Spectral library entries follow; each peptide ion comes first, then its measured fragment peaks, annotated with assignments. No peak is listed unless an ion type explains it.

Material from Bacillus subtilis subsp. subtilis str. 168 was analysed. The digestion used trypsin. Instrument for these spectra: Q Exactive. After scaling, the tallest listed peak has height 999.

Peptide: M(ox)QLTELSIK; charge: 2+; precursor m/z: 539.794
101.071(221) immonium Q
102.056(51) immonium E
129.103(512) y1-H2O
130.087(527) y1-NH3
147.113(999) y1
212.103(207) b2-CH4SO
259.076(139) b2-NH3
260.197(257) y2
276.102(490) b2
325.188(154) b3-CH4SO
344.182(65) LTE internal
347.229(376) y3
389.184(220) b3
431.212(79) TELS internal
460.313(332) y4
571.351(33) y5-H2O
589.355(191) y5
619.269(32) b5
672.388(46) y6-H2O
690.405(599) y6
803.487(599) y7
914.520(184) y8-NH3
931.552(91) y8
Posterior probability: 99%

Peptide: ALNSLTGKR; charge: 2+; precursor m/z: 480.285
112.087(72) immonium R-NH3
157.134(999) a2
175.120(252) y1
185.128(337) b2
299.171(82) b3
360.237(55) y3
461.284(311) y4
574.365(136) y5
661.400(324) y6
758.414(121) y7-NH3
775.442(909) y7
Posterior probability: 99%

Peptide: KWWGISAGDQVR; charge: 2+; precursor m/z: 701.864
159.092(534) immonium W
175.119(351) y1
574.293(272) y5
671.362(171) b5
732.363(188) y7
902.465(262) y9
1088.547(999) y10
Posterior probability: 99%